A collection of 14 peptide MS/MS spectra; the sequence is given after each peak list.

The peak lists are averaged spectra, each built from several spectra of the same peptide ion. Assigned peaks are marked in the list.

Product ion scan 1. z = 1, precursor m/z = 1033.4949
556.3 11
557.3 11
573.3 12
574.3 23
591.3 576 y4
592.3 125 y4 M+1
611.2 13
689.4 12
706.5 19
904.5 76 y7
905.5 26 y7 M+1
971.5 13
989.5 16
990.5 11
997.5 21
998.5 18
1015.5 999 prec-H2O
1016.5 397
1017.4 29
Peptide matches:
* EVVDWETR: fairly confident, 90%
Mods: none | Theoretical neutral mass: 1032.4876 Da | Order not fixed by the main ion series: V2-D4, W5-R8

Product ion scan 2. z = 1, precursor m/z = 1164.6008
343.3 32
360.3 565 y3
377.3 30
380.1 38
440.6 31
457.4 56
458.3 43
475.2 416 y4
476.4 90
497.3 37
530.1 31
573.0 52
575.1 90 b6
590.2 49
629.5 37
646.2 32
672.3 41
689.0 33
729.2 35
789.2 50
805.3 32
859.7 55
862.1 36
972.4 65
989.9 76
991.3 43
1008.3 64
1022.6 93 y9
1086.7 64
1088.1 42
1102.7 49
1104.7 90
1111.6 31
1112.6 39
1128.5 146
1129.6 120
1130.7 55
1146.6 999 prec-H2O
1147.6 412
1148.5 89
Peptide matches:
* AAYAVVDDGKR: confident, 99%
Mods: none | Theoretical neutral mass: 1163.5935 Da | Order not fixed by the main ion series: Y3-V6, G9-R11

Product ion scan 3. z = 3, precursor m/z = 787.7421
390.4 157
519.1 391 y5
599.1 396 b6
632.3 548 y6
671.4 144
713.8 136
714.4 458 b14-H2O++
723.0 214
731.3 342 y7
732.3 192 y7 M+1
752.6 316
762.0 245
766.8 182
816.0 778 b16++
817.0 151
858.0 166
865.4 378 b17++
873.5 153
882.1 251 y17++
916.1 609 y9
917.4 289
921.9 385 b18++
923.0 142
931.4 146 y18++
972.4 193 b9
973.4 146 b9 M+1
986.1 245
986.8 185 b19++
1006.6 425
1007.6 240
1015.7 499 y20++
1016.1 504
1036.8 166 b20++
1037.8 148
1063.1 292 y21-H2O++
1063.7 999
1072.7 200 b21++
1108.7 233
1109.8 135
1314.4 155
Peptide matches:
* FALPAVNC(+57.02)VGTDSINAVLETAAK: confident, 99%
Mods: carbamidomethylation on C8 | Theoretical neutral mass: 2360.2046 Da | Order not fixed by the main ion series: F1-L3, P4-A5, N7-V9, G10-I14, N15-A16, A22-K23

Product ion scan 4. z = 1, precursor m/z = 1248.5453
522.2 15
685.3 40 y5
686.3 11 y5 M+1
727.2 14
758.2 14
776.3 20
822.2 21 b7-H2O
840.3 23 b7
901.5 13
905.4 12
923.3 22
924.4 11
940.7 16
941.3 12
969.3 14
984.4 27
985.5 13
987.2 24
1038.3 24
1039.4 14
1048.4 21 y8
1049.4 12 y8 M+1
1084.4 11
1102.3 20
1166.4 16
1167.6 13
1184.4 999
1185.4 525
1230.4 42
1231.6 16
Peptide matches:
* AEM(+15.99)SEYLFDK: fairly confident, 90%
Mods: oxidation on M3 | Theoretical neutral mass: 1247.5380 Da | Order not fixed by the main ion series: A1-E2, M3-E5, Y6-L7, F8-K10

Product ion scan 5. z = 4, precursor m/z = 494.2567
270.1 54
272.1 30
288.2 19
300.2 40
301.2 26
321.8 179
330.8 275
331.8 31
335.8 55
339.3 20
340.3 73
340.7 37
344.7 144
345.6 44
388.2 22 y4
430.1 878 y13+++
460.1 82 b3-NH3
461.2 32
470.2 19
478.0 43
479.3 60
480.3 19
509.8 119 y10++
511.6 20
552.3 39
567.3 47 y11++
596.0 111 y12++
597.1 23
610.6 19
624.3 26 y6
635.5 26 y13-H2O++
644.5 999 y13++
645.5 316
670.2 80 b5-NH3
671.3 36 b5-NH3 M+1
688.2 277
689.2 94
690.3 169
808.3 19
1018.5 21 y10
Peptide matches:
* C(+57.02)C(+57.02)RPIPGDPIIAHVSPGK: confident, 99%
Mods: carbamidomethylation on C1 and carbamidomethylation on C2 | Theoretical neutral mass: 1972.9975 Da | Order not fixed by the main ion series: C1-I5, P9-A12, H13-V14, S15-K18

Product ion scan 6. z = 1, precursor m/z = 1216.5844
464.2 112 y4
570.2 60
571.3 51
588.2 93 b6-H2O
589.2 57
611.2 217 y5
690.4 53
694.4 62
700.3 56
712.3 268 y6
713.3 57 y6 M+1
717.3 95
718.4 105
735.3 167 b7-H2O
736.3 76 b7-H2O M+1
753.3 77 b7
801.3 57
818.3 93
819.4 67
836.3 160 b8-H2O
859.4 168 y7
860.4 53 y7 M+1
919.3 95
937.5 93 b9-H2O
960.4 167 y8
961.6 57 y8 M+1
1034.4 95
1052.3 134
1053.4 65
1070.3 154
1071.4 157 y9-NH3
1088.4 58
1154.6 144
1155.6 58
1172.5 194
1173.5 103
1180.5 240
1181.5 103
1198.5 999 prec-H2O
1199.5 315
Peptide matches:
* AGQTFTFTTDK: confident, 99%
Mods: none | Theoretical neutral mass: 1215.5772 Da | Order not fixed by the main ion series: A1-Q3, T8-K11

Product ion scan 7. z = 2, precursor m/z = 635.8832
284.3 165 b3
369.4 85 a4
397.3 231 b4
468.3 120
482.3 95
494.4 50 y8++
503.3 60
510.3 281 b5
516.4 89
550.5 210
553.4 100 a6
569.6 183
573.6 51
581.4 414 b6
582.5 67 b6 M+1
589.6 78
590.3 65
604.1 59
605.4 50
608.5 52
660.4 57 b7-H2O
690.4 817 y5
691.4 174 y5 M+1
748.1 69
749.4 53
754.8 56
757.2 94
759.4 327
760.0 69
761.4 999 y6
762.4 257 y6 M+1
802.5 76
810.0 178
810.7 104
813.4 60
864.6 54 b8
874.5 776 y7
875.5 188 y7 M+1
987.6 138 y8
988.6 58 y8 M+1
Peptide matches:
* GLLIIAPWLM(+15.99)K: confident, 99%
Mods: oxidation on M10 | Theoretical neutral mass: 1269.7519 Da | Order not fixed by the main ion series: G1-L3, P7-W8, L9-K11

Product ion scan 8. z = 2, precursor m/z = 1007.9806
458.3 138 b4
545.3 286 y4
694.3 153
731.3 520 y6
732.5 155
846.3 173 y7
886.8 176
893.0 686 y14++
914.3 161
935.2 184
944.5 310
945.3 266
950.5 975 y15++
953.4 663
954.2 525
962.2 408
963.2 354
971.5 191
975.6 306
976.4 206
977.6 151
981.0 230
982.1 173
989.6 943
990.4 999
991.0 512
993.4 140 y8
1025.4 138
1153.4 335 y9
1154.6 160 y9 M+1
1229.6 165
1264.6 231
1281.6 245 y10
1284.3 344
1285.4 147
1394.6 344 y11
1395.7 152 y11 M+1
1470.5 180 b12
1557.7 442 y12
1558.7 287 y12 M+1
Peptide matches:
* DDKVYLQC(+57.02)FDADELKR: confident, 99%
Mods: carbamidomethylation on C8 | Theoretical neutral mass: 2013.9466 Da | Order not fixed by the main ion series: K3-V4, A11-D12, E13-R16

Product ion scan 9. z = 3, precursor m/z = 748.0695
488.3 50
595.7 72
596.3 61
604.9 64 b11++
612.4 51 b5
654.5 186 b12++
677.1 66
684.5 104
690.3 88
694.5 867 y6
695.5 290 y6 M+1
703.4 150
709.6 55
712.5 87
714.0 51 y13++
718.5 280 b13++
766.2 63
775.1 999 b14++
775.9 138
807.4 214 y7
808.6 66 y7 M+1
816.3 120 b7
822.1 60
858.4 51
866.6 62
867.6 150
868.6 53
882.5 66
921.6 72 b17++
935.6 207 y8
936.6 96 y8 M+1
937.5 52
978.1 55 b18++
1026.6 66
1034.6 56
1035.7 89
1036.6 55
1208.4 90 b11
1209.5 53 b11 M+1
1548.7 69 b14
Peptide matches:
* FTSYIGM(+15.99)GYTAVQLPPVILR: fairly confident, 90%
Mods: oxidation on M7 | Theoretical neutral mass: 2241.1868 Da | Order not fixed by the main ion series: F1-I5, G6-M7, G8-A11, P15-V17, L19-R20

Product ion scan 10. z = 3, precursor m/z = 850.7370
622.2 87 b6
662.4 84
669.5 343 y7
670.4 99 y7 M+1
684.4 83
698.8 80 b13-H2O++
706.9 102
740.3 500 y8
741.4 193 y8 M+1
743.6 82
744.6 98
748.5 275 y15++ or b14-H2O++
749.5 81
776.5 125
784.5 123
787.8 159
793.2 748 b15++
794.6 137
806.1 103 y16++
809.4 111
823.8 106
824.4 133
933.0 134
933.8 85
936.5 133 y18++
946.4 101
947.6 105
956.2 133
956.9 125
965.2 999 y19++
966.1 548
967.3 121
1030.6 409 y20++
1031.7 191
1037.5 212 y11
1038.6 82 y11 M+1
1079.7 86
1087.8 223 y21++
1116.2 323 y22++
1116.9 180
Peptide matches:
* ATFGNMGM(+15.99)NDEETVALIAGGHTLGK: fairly confident, 85%
* ATFGNM(+15.99)GMNDEETVALIAGGHTLGK: doubtful, 5%
Mods: oxidation on M8 | Theoretical neutral mass: 2549.1890 Da | Order not fixed by the main ion series: A1-F3, M8-N9, D10-V14, G19-K25

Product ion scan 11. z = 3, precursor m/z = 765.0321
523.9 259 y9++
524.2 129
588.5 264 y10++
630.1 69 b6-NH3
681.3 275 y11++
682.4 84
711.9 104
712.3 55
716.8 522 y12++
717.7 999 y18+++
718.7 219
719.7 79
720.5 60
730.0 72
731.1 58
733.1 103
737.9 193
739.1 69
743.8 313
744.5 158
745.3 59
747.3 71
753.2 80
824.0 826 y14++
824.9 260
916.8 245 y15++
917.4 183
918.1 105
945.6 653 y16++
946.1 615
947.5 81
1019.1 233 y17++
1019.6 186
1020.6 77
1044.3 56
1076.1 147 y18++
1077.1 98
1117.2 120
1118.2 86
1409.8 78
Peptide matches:
* AANM(+15.99)GWTIAWEPADRDFIGR: fairly confident, 90%
Mods: oxidation on M4 | Theoretical neutral mass: 2292.0746 Da | Order not fixed by the main ion series: T7-I8, P12-R20

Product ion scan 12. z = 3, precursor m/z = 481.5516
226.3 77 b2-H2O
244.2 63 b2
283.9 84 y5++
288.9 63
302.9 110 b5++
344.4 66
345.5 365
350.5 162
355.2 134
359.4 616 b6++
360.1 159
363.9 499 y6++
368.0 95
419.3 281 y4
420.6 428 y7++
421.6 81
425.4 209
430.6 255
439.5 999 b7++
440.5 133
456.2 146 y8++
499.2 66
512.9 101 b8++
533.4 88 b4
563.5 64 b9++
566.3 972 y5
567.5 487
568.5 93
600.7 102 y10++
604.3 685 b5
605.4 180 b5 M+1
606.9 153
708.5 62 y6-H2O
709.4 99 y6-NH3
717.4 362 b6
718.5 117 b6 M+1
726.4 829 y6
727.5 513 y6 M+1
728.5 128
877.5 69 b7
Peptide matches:
* DKEC(+57.02)ALC(+57.02)FTNGK: confident, 99%
Mods: carbamidomethylation on C4 and carbamidomethylation on C7 | Theoretical neutral mass: 1441.6330 Da | Order not fixed by the main ion series: D1-K2, E3-C4, N10-K12

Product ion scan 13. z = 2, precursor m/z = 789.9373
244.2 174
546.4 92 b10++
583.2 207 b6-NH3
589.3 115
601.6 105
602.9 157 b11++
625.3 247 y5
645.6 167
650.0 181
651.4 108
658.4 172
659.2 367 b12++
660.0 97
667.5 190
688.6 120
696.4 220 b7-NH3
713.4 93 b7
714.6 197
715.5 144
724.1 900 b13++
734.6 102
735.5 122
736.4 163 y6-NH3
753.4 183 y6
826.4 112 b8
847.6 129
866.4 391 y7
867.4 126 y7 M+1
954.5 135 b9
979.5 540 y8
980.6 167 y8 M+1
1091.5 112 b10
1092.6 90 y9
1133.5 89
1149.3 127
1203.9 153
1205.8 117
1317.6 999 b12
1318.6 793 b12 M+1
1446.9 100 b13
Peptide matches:
* AMLNGILLQHLLEN: confident, 99%
Mods: none | Theoretical neutral mass: 1577.8599 Da | Order not fixed by the main ion series: A1-G5

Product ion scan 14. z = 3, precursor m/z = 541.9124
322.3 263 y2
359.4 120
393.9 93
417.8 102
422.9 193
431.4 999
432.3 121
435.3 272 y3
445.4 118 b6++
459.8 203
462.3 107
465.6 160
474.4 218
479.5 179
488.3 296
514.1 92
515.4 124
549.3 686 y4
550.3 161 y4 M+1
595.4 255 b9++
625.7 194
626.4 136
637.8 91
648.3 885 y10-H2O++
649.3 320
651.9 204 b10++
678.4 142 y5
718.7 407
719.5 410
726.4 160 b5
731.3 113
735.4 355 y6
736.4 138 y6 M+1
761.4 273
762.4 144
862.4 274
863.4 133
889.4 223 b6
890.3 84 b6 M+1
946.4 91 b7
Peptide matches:
* FYHDYYGENLFR: confident, 99%
Mods: none | Theoretical neutral mass: 1622.7154 Da | Order not fixed by the main ion series: F1-Y5, F11-R12

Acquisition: Sample origin: Escherichia coli. Fragment ions were generated by CID. MS2 resolution: low (0.5 m/z tolerance).